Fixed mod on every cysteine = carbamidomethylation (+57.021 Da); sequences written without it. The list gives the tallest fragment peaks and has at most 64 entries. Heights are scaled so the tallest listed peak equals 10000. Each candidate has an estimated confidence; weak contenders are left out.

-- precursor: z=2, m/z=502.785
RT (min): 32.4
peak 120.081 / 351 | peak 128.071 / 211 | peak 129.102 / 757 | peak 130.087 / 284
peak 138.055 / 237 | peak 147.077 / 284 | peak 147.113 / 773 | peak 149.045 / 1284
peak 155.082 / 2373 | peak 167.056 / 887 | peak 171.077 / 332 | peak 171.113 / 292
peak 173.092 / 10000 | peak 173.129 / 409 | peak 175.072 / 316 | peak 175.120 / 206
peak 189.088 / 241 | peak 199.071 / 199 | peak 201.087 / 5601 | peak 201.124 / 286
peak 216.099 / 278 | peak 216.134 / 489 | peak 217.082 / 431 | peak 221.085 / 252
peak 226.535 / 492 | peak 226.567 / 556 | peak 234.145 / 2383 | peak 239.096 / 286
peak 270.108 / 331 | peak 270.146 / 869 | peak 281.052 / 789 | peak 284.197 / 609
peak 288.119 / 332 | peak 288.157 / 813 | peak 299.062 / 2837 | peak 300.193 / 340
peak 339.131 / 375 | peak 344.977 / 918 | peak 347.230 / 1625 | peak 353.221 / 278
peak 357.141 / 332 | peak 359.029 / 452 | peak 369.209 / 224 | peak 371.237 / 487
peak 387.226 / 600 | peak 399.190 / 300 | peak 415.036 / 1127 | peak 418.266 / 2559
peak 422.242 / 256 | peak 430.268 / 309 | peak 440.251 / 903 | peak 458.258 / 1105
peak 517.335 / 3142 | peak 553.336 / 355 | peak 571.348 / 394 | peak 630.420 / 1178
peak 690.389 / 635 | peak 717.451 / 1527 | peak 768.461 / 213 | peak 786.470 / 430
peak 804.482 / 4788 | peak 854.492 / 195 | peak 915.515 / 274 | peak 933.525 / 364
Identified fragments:
mz,ion
147.113,y1 +K
234.145,y2 +S
347.230,y3 +L
418.266,y4 +A
517.335,y5 +V
630.420,y6 +I
717.451,y7 +S
804.482,y8 +S
933.525,y9 +E
201.087,b2 +AE
288.119,b3 +S
129.102,y1-H2O
130.087,y1-NH3
216.134,y2-H2O
786.470,y8-H2O
915.515,y9-H2O
458.258,y9-H2O 2+
270.108,b3-H2O
357.141,b4-H2O
173.092,a2
147.077,int SS-CO
171.113,int VA
173.129,int SI-CO
175.072,int SS
189.088,int ES-CO
199.071,int ES-H2O
201.124,int SI
217.082,int ES
270.146,int SSI-H2O
284.197,int IVA
288.157,int SSI
300.193,int SIV
387.226,int SSIV
Proposed sequence: AESSIVALSK [0.99]
PTMs: none | Theoretical neutral mass: 1003.5550 Da | Share of listed intensity explained: 70% | Bonds covered: 9 of 9 | Neutral mass: 1003.555 Da | Order taken from the database: none

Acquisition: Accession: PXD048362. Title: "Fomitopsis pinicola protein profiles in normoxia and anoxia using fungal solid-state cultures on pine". organism=Fomitopsis pinicola. Proteolytic enzyme: trypsin. Source instrument: Orbitrap Exploris 480.